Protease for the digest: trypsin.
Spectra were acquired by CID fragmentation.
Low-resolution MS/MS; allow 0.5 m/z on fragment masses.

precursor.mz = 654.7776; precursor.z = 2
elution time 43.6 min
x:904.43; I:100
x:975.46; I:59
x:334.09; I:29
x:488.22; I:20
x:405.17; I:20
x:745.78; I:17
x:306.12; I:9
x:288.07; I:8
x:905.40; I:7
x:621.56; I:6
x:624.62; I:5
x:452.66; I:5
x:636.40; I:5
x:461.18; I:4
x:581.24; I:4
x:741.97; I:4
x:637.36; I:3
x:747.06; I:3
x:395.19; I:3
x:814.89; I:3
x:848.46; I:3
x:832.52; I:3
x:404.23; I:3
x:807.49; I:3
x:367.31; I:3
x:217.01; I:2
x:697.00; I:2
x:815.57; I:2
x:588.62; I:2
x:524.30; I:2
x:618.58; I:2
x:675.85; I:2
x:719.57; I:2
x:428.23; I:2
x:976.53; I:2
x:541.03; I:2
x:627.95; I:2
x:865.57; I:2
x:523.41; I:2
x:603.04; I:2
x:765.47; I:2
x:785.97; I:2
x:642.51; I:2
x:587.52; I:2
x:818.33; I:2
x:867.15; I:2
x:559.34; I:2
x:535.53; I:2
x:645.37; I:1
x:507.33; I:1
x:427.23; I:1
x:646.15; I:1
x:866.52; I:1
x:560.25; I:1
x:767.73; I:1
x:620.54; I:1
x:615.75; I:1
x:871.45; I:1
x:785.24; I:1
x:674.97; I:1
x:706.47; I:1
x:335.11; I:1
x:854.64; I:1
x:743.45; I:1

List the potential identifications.
1) FWAPWC(cam)GPC(cam)K (fairly confident)

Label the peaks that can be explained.
* 404.23 = y3
* 461.18 = y4
* 807.49 = y6
* 904.43 = y7
* 452.66 = y7(2+)
* 975.46 = y8
* 488.22 = y8(2+)
* 581.24 = y9(2+)
* 334.09 = b2
* 405.17 = b3
* 848.46 = b6
* 306.12 = a2
* 976.53 = y8 13C